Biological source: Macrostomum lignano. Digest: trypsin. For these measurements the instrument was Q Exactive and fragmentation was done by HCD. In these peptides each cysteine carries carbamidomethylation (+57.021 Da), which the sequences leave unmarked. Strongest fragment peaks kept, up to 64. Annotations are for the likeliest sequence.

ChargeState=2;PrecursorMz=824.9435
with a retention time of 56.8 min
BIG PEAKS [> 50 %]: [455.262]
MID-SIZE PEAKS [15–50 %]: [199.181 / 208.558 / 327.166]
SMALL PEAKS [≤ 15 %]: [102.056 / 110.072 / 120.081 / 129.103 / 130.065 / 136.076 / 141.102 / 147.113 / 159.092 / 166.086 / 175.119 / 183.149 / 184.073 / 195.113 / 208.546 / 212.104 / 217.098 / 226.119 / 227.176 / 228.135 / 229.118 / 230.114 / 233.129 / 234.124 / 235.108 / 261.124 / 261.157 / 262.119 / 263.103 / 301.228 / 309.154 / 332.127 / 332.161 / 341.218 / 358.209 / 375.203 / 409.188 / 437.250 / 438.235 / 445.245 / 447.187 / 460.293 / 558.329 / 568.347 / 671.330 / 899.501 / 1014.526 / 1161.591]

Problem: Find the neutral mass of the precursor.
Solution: Taking the proton mass 1.00728 off the m/z and then multiplying by 2 gives 1647.872 Da.

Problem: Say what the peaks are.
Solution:
147.113,y1
261.157,y2
358.209,y3
455.262,y4
568.347,y5
899.501,y8
1014.526,y9
1161.591,y10
227.176,b2
341.218,b3
129.103,y1-H2O
437.250,y4-H2O
438.235,y4-NH3
199.181,a2
195.113,int(PP)
212.104,int(PN)
228.135,int(IN)
233.129,int(PY-CO)
234.124,int(NF-CO)
235.108,int(YA)
261.124,int(PY)
262.119,int(NF)
263.103,int(FD)
309.154,int(PPN)
332.161,int(PYA)
375.203,int(INF)
409.188,int(NFF)
445.245,int(PYAI)
447.187,int(DPYA)
120.081,imm(F)
136.076,imm(Y)

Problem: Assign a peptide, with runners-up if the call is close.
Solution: LINFFDPYAIPPNK
Estimated probability: 0.99

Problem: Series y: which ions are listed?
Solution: y1, y2, y3, y4, y5, y8, y9 and y10.

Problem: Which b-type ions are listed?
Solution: b2 and b3.

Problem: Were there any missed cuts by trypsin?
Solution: No, none.

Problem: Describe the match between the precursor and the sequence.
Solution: Calculated m/z 824.9403 implies an error of +3.9 ppm.